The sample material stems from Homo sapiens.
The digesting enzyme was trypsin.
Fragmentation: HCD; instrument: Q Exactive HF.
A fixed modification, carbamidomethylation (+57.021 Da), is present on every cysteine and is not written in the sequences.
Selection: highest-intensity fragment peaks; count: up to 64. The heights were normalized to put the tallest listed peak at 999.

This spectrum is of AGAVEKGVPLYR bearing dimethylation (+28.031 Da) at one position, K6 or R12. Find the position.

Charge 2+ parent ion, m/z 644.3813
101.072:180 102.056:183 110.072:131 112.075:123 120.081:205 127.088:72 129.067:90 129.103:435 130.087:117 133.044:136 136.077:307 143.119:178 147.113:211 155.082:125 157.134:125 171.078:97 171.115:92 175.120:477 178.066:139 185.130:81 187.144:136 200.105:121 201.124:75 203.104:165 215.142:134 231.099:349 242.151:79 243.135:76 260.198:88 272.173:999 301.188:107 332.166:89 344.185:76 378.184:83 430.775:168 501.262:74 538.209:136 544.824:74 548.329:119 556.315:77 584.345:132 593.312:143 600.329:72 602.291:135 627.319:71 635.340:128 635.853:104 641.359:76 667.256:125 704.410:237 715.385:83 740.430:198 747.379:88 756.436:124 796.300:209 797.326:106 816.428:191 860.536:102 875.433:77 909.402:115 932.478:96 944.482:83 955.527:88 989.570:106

The site of modification is K6; the peptide is AGAVEK(me2)GVPLYR. Checked against y1 at 175.120, y6 at 704.410 and b8 at 740.430: K6 fits, no fit for R12.

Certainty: high
Annotation:
a2 101.072
Imm-E 102.056
b2 129.067
Imm-Y 136.077
y1 175.120
b3 200.105
y7++ 430.775
y9++ 544.824
y4 548.329
b6 584.345
p-NH3++ 635.853
b7 641.359
y6 704.410
b8 740.430
y7 860.536
y8 989.570